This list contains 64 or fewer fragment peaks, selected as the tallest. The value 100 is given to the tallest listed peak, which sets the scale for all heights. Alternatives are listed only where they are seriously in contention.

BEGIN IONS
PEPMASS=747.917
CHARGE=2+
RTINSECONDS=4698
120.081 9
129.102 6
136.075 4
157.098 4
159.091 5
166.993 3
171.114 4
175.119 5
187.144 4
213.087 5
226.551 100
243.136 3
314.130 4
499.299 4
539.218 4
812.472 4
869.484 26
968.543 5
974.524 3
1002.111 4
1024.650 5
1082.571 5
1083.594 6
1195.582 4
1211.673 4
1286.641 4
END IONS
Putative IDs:
#1 GLLENVGAEINPIR: 90%
Modifications: none | Chemical formula: C65H111N19O21 | Explained intensity: 21% | Bonds covered: 6 of 13
Fragment annotation:
mz,ion
175.119,y1
499.299,y4
812.472,y7
869.484,y8
968.543,y9
171.114,b2

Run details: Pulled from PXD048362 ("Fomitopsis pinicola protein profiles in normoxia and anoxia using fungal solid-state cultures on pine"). This one is from Fomitopsis pinicola. The protease here was trypsin. Acquisition instrument: Orbitrap Exploris 480.